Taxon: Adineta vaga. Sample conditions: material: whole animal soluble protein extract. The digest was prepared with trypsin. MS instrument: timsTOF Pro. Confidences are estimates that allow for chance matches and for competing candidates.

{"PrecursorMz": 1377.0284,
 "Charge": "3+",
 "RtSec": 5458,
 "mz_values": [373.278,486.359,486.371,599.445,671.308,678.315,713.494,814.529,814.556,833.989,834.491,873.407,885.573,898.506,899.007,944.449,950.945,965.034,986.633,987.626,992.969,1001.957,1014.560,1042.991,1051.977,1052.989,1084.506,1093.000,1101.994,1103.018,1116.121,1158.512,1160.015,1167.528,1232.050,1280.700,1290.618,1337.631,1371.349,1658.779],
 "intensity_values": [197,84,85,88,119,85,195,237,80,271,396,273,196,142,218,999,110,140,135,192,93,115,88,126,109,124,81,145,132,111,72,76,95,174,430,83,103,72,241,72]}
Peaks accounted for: no assignments
Top hit: none found